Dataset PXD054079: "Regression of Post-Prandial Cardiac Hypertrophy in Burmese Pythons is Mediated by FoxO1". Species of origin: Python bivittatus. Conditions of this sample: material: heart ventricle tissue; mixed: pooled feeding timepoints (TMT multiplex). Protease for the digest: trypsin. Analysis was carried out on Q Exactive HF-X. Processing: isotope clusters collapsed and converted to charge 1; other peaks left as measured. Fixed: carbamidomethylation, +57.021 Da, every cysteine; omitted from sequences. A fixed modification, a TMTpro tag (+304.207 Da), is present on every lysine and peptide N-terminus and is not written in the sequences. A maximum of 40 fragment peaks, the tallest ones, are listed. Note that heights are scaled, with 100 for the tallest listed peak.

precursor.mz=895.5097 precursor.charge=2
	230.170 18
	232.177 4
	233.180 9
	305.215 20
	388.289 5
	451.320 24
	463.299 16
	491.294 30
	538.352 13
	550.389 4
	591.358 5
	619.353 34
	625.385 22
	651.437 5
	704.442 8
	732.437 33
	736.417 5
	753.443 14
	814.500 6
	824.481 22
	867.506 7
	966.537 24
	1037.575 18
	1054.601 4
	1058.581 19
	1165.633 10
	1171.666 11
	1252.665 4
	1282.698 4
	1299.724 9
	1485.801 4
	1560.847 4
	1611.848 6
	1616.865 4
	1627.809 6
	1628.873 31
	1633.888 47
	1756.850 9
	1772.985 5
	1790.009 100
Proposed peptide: WQLYAAQSSK
How sure: 99%
Other possibilities: none found
Modifications: only the fixed ones | Calculated mass: 1789.0020 Da | Precursor error: +1.6 ppm | Explained intensity: 71% | Backbone bonds with an ion: 8 of 9 | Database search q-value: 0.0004 | Protein match: Cleft lip and palate transmembrane protein 1 (CLPTM1, A0A9F2Q2Y5) | Species: Python bivittatus | Residues whose order the peaks leave open: Y4-A5
Annotation:
451.320,y1
538.352,y2
625.385,y3
753.443,y4
824.481,y5
1058.581,y7
1171.666,y8
1299.724,y9
491.294,b1
619.353,b2
732.437,b3
966.537,b5
1037.575,b6
1165.633,b7
1252.665,b8
736.417,y4-NH3
1282.698,y9-NH3
463.299,a1
591.358,a2
704.442,a3
1790.009,parent
305.215,cleaved tag